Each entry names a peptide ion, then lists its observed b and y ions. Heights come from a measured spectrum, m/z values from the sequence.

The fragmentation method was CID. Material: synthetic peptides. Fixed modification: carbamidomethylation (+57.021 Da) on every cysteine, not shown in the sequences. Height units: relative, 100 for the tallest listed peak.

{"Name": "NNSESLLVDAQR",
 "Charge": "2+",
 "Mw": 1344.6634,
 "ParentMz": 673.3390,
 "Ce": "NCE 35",
 "mz": [1171.559,1117.585,1043.500,1030.553,972.463,901.510,857.436,814.478,758.368,701.394,645.284,616.318,588.310,559.296,532.200,489.242,445.168,407.743,374.215,316.125,303.178,229.093],
 "height": [9,23,8,17,12,44,33,17,21,60,18,13,78,7,7,100,7,1,19,5,7,8],
 "label": ["b11","y10","b10","y9","b9","y8","b8","y7","b7","y6","b6","y11 2+","y5","y10 2+","b5","y4","b4","y7 2+","y3","b3","y2","b2"]}

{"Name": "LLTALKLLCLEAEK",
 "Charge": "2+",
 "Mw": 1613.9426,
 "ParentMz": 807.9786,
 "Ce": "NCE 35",
 "mz": [1501.866,1468.844,1388.782,1339.802,1287.734,1268.765,1216.697,1139.722,1103.613,1026.638,975.518,866.607,862.434,753.523,751.437,749.350,734.926,694.895,670.405,644.371,640.439,634.886,608.852,589.319,570.365,552.310,512.344,488.263,476.235,431.721,399.260,377.265,347.193,328.223,276.155,227.175],
 "height": [1,11,11,8,9,13,22,9,72,8,100,25,60,32,12,48,1,56,1,10,10,1,6,11,1,5,14,1,9,1,13,1,13,4,3,1],
 "label": ["y13","b13","y12","b12","y11","b11","y10","b10","y9","b9","y8","b8","y7","b7","y13 2+","y6","b13 2+","y12 2+","b12 2+","y11 2+","b6","b11 2+","y10 2+","y5","b10 2+","y9 2+","b5","y8 2+","y4","y7 2+","b4","b7 2+","y3","b3","y2","b2"]}

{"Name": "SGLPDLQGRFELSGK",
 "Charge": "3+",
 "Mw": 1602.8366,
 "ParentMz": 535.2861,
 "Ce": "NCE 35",
 "mz": [1249.654,1200.601,893.484,836.462,758.910,730.399,729.373,711.367,700.862,680.361,657.346,625.330,600.804,583.309,567.817,536.283,511.275,470.225,462.749,447.246,418.735,404.250,355.198,340.684,291.166,267.150,258.145,204.134],
 "height": [1,1,1,1,14,32,2,1,1,4,1,9,2,2,20,1,6,2,4,5,3,4,2,1,1,1,100,1],
 "label": ["y11","b11","y8","y7","y14 2+","y13 2+","b14 2+","b7","b13 2+","y6","b12 2+","y11 2+","b11 2+","b6","y10 2+","b10 2+","y9 2+","b5","b9 2+","y8 2+","y7 2+","y4","b4","y6 2+","y3","y5 2+","b3","y2"]}

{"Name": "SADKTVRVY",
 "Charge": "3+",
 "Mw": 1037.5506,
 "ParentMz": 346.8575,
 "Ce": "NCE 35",
 "mz": [765.462,637.367,602.314,536.319,503.246,476.267,440.748,437.251,429.246,402.198,383.235,379.711,319.187,301.661,281.150,274.103,268.663,252.127,219.129,201.603,182.081,159.076],
 "height": [1,4,1,4,1,23,100,13,9,2,4,6,5,3,2,1,1,1,1,1,7,14],
 "label": ["y6","y5","b6","y4","b5","y8 2+","y7 2+","y3","b8 2+","b4","y6 2+","b7 2+","y5 2+","b6 2+","y2","b3","y4 2+","b5 2+","y3 2+","b4 2+","y1","b2"]}

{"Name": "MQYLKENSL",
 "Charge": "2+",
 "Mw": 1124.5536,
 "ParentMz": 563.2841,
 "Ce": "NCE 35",
 "mz": [994.520,994.466,907.434,866.462,793.391,703.398,664.349,590.314,536.254,497.764,497.737,462.219,454.221,433.735,423.170,333.177,260.106,219.134],
 "height": [7,7,9,100,2,21,2,19,16,21,21,4,4,4,17,1,42,5],
 "label": ["y8","b8","b7","y7","b6","y6","b5","y5","b4","y8 2+","b8 2+","y4","b7 2+","y7 2+","b3","y3","b2","y2"]}

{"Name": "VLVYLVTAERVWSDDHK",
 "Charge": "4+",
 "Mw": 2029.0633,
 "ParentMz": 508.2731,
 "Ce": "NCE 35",
 "mz": [1243.741,1144.672,1042.506,966.005,942.486,909.463,886.405,859.928,816.443,788.492,787.337,778.397,721.855,715.414,687.444,672.321,644.339,621.797,601.258,588.376,586.278,573.621,572.840,521.757,514.226,475.292,448.549,443.706,414.867,399.199,394.172,391.188,348.174,312.228,301.132,296.140,284.172,263.117,213.160,201.091,200.103,172.080,147.113],
 "height": [1,1,1,1,1,1,1,5,1,4,3,20,19,2,9,100,20,28,45,28,11,39,3,2,1,8,39,10,5,1,2,1,1,4,1,1,6,6,22,2,1,1,1],
 "label": ["b11","b10","y8","y16 2+","b16 2+","y15 2+","y7","y14 2+","b14 2+","b7","y6","y13 2+","y12 2+","b12 2+","b6","y11 2+","y16 3+","y10 2+","y5","b5","y9 2+","y14 3+","b10 2+","y8 2+","y4","b4","y11 3+","y7 2+","y10 3+","y3","y6 2+","y9 3+","y8 3+","b3","y5 2+","y7 3+","y2","y6 3+","b2","y5 3+","y3 2+","y4 3+","y1"]}

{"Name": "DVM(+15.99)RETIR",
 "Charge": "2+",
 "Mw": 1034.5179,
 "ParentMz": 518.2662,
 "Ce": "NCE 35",
 "mz": [861.413,821.430,748.329,674.394,647.282,518.293,518.239,460.753,431.210,411.219,389.251,374.668,362.138,337.701,324.145,288.203,215.103,175.119],
 "height": [15,1,4,1,8,1,1,100,1,5,12,1,1,3,1,2,2,11],
 "label": ["b7","y6","b6","y5","b5","y4","b4","y7 2+","b7 2+","y6 2+","y3","b6 2+","b3","y5 2+","b5 2+","y2","b2","y1"]}

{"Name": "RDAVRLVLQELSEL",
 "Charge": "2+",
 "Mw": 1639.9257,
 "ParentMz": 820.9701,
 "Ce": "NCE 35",
 "mz": [1509.838,1484.832,1380.796,1369.805,1298.768,1293.764,1199.699,1180.680,1051.637,1043.598,930.514,923.578,831.446,810.494,755.423,742.920,718.362,711.426,685.406,647.385,600.353,598.342,590.844,526.322,462.293,461.261,442.241,405.751,348.177,343.172,272.135,261.145],
 "height": [1,5,1,29,3,1,3,1,2,2,1,3,1,1,100,4,4,3,5,12,1,5,32,8,4,1,2,2,3,2,9,1],
 "label": ["b13","y13","b12","y12","y11","b11","y10","b10","b9","y9","y8","b8","y7","b7","b13 2+","y13 2+","y6","b6","y12 2+","b11 2+","y10 2+","b5","b10 2+","b9 2+","b8 2+","y4","b4","b7 2+","y3","b3","b2","y2"]}

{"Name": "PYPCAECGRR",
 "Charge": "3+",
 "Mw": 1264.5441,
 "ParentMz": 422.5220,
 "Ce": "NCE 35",
 "mz": [935.339,748.352,718.286,677.315,589.244,584.753,548.272,518.207,503.221,454.695,388.242,374.680,358.176,339.161,331.220,274.640,261.123,175.119],
 "height": [1,1,1,1,1,3,1,1,100,1,1,1,1,1,1,1,8,1],
 "label": ["b8","y6","b6","y5","b5","y9 2+","y4","b4","y8 2+","y7 2+","y3","y6 2+","b3","y5 2+","y2","y4 2+","b2","y1"]}

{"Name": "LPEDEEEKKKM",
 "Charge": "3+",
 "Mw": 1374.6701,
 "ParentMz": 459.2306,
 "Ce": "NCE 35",
 "mz": [1098.531,1036.498,970.436,921.471,842.341,792.428,713.299,663.386,631.800,613.817,584.256,583.274,549.769,534.343,518.753,485.722,461.239,455.214,406.248,396.718,340.187,332.197,278.153,267.675,211.144,203.628,150.058],
 "height": [1,1,1,1,1,1,2,1,100,4,8,15,1,1,3,1,1,1,1,1,1,3,1,1,2,1,1],
 "label": ["b9","y8","b8","y7","b7","y6","b6","y5","y10 2+","b10 2+","b5","y9 2+","b9 2+","y4","y8 2+","b8 2+","y7 2+","b4","y3","y6 2+","b3","y5 2+","y2","y4 2+","b2","y3 2+","y1"]}

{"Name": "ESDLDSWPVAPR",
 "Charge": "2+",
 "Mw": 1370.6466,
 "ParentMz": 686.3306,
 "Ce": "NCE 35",
 "mz": [1242.611,1197.542,1155.579,1100.490,1040.552,1029.452,930.384,927.468,833.331,812.441,725.409,647.252,621.809,578.293,560.220,539.330,520.780,464.238,445.193,442.277,363.208,343.209,332.109,272.172,217.082],
 "height": [1,1,2,19,2,9,1,17,34,17,15,6,2,1,6,100,1,1,2,3,1,14,3,20,1],
 "label": ["y11","b11","y10","b10","y9","b9","b8","y8","b7","y7","y6","b6","y11 2+","y10 2+","b5","y5","y9 2+","y8 2+","b4","y4","y6 2+","y3","b3","y2","b2"]}

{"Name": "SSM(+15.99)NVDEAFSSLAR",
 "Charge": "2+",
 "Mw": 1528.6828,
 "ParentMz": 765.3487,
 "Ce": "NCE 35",
 "mz": [1355.626,1355.578,1284.541,1208.591,1171.457,1094.548,1084.425,997.393,995.479,880.452,850.325,779.288,751.410,721.833,680.373,678.317,650.245,547.777,535.218,533.304,498.243,446.272,436.150,376.208,359.240,322.107,246.156],
 "height": [5,5,3,14,2,9,6,17,100,17,11,5,29,3,34,25,7,1,29,40,1,14,5,1,7,1,5],
 "label": ["y12","b13","b12","y11","b11","y10","b10","b9","y9","y8","b8","b7","y7","y13 2+","y6","y12 2+","b6","y10 2+","b5","y5","y9 2+","y4","b4","y7 2+","y3","b3","y2"]}